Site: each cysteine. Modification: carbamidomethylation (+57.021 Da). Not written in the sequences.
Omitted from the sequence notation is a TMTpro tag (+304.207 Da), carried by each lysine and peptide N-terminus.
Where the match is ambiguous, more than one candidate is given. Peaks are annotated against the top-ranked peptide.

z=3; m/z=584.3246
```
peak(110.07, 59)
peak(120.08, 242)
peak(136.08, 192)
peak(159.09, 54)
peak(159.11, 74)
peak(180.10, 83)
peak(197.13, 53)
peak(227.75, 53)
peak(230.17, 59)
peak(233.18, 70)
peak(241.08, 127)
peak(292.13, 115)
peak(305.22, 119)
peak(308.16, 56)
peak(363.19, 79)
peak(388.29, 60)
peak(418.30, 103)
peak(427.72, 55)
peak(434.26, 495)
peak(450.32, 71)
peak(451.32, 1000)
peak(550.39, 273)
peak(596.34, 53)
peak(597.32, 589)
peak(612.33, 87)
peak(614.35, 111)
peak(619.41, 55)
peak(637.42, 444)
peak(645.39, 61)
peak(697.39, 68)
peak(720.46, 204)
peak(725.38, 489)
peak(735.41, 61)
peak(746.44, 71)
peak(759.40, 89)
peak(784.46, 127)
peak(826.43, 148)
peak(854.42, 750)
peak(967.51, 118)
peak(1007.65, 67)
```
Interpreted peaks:
451.32 → y1
550.39 → y2
637.42 → y3
784.46 → y4
434.26 → b1
597.32 → b2
725.38 → b3
854.42 → b4
967.51 → b5
619.41 → y3-H2O
720.46 → y4-CH4SO
697.39 → a3
826.43 → a4
292.13 → int YQ
136.08 → imm(Y)
305.22 → whole tag
Top hit: EYQELM(+15.99)SVK
Reliability: 99%
Competing matches: none found
Mods: oxidation on M6 | Elemental formula: C65[13C]14H129N13[15N]4O24S | Theoretical neutral mass: 1749.9468 Da | Precursor error: +2.9 ppm | Explained intensity: 73% | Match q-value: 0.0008 | Measured neutral mass: 1749.952 Da | Order taken from the database: none

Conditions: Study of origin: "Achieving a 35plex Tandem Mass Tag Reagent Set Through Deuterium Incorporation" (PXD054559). The specimen is from Homo sapiens. Experimental condition: material: cells. Digestion enzyme: trypsin. Tandem mass spectra were obtained by HCD.